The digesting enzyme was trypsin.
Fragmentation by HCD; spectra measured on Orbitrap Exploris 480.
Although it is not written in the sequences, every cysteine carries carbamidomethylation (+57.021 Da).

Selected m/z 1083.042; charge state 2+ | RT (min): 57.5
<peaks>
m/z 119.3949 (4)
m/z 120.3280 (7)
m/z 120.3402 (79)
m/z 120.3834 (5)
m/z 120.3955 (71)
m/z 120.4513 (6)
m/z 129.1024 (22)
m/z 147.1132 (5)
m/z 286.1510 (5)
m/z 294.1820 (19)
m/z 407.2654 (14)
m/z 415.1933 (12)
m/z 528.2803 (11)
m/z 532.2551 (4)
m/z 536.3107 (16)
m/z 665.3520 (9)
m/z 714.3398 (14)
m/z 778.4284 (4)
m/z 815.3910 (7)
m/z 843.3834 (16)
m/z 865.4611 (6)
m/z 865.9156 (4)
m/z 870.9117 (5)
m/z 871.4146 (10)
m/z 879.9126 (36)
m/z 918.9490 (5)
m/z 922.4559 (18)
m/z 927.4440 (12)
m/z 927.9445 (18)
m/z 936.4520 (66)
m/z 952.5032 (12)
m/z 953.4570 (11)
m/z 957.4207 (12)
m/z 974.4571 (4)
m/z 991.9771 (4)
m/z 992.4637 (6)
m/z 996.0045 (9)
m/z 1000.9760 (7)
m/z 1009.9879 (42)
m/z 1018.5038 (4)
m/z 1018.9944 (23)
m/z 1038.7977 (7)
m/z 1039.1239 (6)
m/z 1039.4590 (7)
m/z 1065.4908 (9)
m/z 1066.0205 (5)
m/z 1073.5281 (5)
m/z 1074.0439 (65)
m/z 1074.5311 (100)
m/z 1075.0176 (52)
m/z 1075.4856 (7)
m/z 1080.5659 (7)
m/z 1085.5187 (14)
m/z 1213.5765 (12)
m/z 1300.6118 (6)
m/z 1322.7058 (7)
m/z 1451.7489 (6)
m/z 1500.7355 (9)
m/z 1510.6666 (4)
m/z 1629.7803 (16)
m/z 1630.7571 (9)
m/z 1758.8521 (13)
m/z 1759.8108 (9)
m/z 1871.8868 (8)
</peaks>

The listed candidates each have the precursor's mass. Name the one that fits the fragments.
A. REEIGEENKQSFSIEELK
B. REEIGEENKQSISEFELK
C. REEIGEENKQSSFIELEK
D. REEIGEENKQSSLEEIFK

D.

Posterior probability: 99%
Fragment annotation: 129.1024 y1-H2O | 147.1132 y1 | 286.1510 b2 | 294.1820 y2 | 407.2654 y3 | 415.1933 b3 | 528.2803 b4 | 536.3107 y4 | 665.3520 y5 | 714.3398 b6 | 778.4284 y6 | 815.3910 b14(2+) | 843.3834 b7 | 865.4611 y7 | 870.9117 b15-H2O(2+) | 871.4146 b15-NH3(2+) | 879.9126 b15(2+) | 927.4440 b16-H2O(2+) | 927.9445 b16-NH3(2+) | 936.4520 b16(2+) | 952.5032 y8 | 957.4207 b8 | 1000.9760 b17-H2O(2+) | 1009.9879 b17(2+) | 1074.0439 parent-H2O(2+) | 1074.5311 parent-NH3(2+) | 1080.5659 y9 | 1085.5187 b9 | 1213.5765 b10 | 1300.6118 b11 | 1322.7058 y11 | 1451.7489 y12 | 1500.7355 b13 | 1629.7803 b14 | 1871.8868 b16